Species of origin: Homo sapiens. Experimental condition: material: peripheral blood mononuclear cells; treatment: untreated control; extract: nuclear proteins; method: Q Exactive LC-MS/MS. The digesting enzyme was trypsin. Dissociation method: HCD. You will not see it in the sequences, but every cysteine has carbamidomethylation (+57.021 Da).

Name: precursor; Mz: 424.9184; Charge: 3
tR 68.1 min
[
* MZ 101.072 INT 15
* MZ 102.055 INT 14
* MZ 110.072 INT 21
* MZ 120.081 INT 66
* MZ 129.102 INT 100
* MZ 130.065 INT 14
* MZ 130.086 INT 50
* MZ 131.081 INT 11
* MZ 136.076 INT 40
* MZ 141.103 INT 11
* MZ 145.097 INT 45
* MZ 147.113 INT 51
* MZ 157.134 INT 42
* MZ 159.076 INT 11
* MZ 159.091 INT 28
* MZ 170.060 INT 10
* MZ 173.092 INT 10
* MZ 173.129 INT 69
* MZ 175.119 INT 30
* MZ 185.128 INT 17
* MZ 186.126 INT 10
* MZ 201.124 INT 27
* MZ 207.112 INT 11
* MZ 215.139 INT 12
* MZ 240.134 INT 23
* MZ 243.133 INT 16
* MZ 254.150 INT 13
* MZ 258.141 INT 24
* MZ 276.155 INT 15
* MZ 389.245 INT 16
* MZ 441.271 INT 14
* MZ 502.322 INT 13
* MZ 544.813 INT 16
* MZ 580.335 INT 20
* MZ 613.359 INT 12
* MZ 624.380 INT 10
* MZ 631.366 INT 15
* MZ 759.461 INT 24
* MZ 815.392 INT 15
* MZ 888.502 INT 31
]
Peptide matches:
* IASLEKELLEK: very high, 99%
Mods: none | Molecular formula: C57H101N13O19 | Calculated monoisotopic mass: 1271.7337 Da | Error: -0.2 ppm | From protein: U3 small nucleolar ribonucleoprotein protein MPP10 (MPHOSPH10, O00566) | Residues: 371-381 | Protein's organism: Homo sapiens
What each peak is:
147.113 → y(1)
276.155 → y(2)
502.322 → y(4)
631.366 → y(5)
759.461 → y(6)
888.502 → y(7)
544.813 → y(9)++
580.335 → y(10)++
185.128 → b(2)
129.102 → y(1)-H2O
130.086 → y(1)-NH3
613.359 → y(5)-H2O
254.150 → b(3)-H2O
157.134 → a(2)
102.055 → imm(E)